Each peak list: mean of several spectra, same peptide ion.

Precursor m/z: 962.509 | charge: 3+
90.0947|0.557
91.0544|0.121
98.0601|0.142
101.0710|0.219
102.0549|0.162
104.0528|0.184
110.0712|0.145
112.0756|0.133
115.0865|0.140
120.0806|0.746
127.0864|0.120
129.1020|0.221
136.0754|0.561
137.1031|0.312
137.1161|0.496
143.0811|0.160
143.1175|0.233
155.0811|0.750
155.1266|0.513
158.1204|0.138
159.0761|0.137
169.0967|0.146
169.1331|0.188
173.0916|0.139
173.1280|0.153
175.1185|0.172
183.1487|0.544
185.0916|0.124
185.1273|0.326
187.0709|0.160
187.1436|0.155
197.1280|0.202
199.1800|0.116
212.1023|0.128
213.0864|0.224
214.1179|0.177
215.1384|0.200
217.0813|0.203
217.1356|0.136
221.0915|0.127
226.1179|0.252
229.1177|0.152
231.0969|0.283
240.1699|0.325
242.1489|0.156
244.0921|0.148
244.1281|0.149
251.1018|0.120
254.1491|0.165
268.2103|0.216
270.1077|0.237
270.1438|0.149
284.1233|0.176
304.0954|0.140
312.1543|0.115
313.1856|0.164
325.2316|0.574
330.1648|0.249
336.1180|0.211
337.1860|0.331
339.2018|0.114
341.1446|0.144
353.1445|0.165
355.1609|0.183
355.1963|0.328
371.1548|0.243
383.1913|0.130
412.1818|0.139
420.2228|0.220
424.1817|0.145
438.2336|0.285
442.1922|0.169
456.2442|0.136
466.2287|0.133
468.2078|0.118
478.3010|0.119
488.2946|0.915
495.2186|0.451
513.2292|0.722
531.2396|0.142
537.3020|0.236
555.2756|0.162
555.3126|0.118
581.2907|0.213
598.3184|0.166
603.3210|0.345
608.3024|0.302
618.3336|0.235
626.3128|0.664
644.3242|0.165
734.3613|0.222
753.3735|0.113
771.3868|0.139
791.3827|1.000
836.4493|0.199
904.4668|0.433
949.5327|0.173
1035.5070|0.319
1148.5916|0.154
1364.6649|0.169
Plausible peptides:
* AATEGTIPLIPGISTVSELMLGMDYGLK[Label:13C(6)15N(2)] - 0.99
Modifications: a heavy SILAC label on K28; Chemical formula: C122[13C]6H213N27[15N]2O41S2; Monoisotopic mass: 2884.5057 Da; Share of listed intensity explained: 44%; Protein: KHG/KDPG aldolase (eda, P0A955); Position in protein: 103-130; Species: Escherichia coli; Order not shown by the fragments: E4-T6, P8-V16, S17-E18
Labelled peaks: 102.0549 immonium E, 104.0528 immonium M, 115.0865 a2, 136.0754 immonium Y, 137.1161 y1-H2O, 143.0811 b2, 155.1266 y1, 226.1179 b3-H2O, 244.1281 b3, 268.2103 y2, 304.0954 int GMD, 312.1543 int SEL-H2O, 325.2316 y3, 330.1648 int SEL, 336.1180 int DYG, 355.1609 b4-H2O, 355.1963 int PGIS, 412.1818 b5-H2O, 456.2442 int PGIST, 478.3010 int PLIPG, 488.2946 y4, 513.2292 b6-H2O, 531.2396 b6, 555.3126 int PGISTV, 603.3210 y5, 626.3128 b7-H2O, 644.3242 b7, 734.3613 y6, 791.3827 y7, 836.4493 b9-H2O, 904.4668 y8, 949.5327 b10-H2O, 1035.5070 y9, 1148.5916 y10, 1364.6649 y12

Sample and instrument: Sample source (organism): Escherichia coli. The experiment used HCD for fragmentation.